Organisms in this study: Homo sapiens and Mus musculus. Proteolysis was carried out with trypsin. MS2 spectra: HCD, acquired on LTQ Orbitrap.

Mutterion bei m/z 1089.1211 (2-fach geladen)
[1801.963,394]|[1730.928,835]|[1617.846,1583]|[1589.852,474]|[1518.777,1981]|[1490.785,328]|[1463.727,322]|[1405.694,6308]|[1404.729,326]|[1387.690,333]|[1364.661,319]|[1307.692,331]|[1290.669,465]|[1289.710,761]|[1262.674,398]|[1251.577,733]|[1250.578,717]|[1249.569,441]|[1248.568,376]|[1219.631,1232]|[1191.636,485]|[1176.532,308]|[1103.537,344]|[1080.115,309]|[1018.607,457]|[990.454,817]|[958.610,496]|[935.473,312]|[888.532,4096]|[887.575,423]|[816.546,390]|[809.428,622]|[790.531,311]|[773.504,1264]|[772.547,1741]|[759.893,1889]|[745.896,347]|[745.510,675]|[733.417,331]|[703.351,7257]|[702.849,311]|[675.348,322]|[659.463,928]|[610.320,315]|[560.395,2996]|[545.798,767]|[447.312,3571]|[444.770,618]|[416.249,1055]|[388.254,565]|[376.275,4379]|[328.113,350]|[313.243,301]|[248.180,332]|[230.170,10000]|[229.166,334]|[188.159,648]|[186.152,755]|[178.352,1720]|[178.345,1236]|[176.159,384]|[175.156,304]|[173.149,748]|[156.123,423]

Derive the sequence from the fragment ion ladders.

From precursor m/z 1089.1211 and charge 2+, the neutral mass comes to 2176.228 Da.

y series | from C-terminus | start H2O + H+ (19.018):
y1 376.275: +357.257 = K(+229.16)
y2 447.312: +71.037 = A
y3 560.395: +113.083 = L/I
y4 659.463: +99.068 = V
y5 772.547: +113.084 = L/I
y6 887.575: +115.028 = D
y7 958.610: +71.035 = A
y 1289.710: +331.100 = a stretch of undetermined residues
y 1404.729: +115.019 = D
Remainder from the last y ion to MH+: 772.51 = tentatively K(+229.16) + W, after taking off the terminal +229.16, order unknown

b series from the N-terminal end, starting value H+ (1.007):
b1 416.249: +415.242 = W with the terminal +229.16
b2 773.504: +357.255 = K(+229.16)
b3 888.532: +115.028 = D
b 1219.631: +331.099 = a stretch of undetermined residues
b 1290.669: +71.038 = A
b 1405.694: +115.025 = D
b 1518.777: +113.083 = L/I
b 1617.846: +99.069 = V
b 1730.928: +113.082 = L/I
b 1801.963: +71.035 = A
Delta mass, final b ion to full peptide (MH+ minus water): 357.26 = K(+229.16)

These singly charged ions give only part of the sequence: (+229.16)-WK(+229.16)D[331.099 Da]ADLVLAK(+229.16). L is written for L/I.

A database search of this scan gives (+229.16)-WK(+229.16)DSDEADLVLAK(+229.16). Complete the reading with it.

- SDE: calculated 331.102, observed 331.099
Whole peptide: calculated 2176.235 Da, measured 2176.228.

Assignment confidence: 0.99
Peaks accounted for:
ion	m/z
cleaved tag	230.170
b8++	703.351
b8+	1405.694
y1+	376.275
b3+	888.532
y2+	447.312
y3+	560.395
b9+	1518.777
b9++	759.893
y5+	772.547
b10+	1617.846
b2+	773.504
b6+	1219.631
b1+	416.249
y4+	659.463
b11+	1730.928
y10+	1289.710
a2+	745.510
b10++	809.428
a1+	388.254
y7+	958.610
a6+	1191.636
a10+	1589.852
b7+	1290.669
y6+	887.575
a7+	1262.674
b12+	1801.963
b8-H2O+	1387.690
a9+	1490.785
y11+	1404.729
internal-K(+229.16)DSD	675.348
b6++	610.320
precursor-H2O++	1080.115